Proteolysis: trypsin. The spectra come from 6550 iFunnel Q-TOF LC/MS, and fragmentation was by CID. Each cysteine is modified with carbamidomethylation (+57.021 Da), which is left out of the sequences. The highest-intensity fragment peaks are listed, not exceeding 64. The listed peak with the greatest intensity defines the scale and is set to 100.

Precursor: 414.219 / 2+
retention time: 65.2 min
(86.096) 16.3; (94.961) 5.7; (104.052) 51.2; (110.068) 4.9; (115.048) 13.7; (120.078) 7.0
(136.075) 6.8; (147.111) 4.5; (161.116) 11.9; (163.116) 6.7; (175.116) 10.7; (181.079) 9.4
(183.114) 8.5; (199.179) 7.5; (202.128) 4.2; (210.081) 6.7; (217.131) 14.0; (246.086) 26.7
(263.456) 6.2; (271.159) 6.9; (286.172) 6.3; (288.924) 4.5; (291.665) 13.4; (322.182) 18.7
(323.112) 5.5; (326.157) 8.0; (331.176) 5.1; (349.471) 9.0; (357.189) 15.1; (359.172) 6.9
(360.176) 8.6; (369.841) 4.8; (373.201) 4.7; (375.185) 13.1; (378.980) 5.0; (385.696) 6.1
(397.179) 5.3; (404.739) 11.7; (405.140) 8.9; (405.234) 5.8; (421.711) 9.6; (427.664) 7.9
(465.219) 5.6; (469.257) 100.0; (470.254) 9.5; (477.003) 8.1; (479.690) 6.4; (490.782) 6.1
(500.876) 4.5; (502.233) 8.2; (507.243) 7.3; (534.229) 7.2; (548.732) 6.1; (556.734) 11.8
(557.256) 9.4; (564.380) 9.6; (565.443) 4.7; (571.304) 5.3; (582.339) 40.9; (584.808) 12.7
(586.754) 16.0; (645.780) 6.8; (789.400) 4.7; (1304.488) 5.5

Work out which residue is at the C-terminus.
It is arginine (R).

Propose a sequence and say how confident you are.
GGMIFFR
Reliability: 90%

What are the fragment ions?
{"469.257": "y3", "104.052": "imm M", "582.339": "y4", "246.086": "b3", "322.182": "y2", "86.096": "imm L/I", "357.189": "y5^2+", "115.048": "b2", "291.665": "y4^2+", "175.116": "y1", "120.078": "imm F", "359.172": "b4", "385.696": "y6^2+", "331.176": "a4"}

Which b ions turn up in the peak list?
b2, b3 and b4.

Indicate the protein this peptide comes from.
Serine hydroxymethyltransferase (L484_004124, W9SNS7, Morus notabilis), residues 309 to 315.

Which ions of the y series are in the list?
y1, y2, y3, y4, y5 and y6.

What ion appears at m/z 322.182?
The ion y2 gives the peak at m/z 322.182; it corresponds to the last 2 residues (FR), charge 1+.